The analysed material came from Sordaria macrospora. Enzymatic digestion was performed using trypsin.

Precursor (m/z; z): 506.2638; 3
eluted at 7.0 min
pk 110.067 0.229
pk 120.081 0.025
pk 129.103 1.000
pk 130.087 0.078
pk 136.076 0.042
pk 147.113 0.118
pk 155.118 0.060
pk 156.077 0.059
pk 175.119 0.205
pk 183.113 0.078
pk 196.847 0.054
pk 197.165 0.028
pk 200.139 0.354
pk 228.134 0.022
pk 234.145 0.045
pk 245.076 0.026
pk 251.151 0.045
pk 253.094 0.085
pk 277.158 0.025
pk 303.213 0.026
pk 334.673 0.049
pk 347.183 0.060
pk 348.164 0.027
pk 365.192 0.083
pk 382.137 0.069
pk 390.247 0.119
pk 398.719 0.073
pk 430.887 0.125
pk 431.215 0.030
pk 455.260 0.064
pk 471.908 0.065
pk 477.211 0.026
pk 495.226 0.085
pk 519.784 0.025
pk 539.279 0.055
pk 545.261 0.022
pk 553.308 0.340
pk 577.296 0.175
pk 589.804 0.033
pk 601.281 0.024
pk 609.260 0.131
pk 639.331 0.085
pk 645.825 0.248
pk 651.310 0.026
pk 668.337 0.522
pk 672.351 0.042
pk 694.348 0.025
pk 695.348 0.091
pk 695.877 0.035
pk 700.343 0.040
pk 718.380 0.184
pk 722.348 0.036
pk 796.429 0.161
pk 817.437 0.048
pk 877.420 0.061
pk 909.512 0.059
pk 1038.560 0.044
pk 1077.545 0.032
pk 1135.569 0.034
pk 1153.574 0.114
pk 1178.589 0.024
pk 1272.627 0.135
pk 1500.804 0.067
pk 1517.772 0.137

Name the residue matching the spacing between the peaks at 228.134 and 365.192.
Observed difference: 137.058. Matching residue: histidine (H). Residue mass: 137.059.

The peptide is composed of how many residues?
12 residues in total.

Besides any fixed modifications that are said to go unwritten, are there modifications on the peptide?
Negative.

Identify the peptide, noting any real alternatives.
* NLHNEIKDYSKR | very likely, 90%

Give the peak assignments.
175.119 (y1) | 303.213 (y2) | 390.247 (y3) | 553.308 (y4) | 277.158 (y4(2+)) | 668.337 (y5) | 334.673 (y5(2+)) | 796.429 (y6) | 398.719 (y6(2+)) | 909.512 (y7) | 455.260 (y7(2+)) | 1038.560 (y8) | 519.784 (y8(2+)) | 228.134 (b2) | 365.192 (b3) | 651.310 (y5-NH3) | 1135.569 (y9-NH3) | 1272.627 (y10-NH3) | 347.183 (b3-H2O) | 348.164 (b3-NH3) | 200.139 (a2) | 136.076 (Y immonium)

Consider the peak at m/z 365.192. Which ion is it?
m/z: 365.192 | Ion: b3 | Description: the first 3 residues (NLH), charge 1+

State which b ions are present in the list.
b2 and b3.

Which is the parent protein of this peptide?
PH domain-containing protein (SMACR_06313, A0A8S9A2Y7), residues 131 to 142.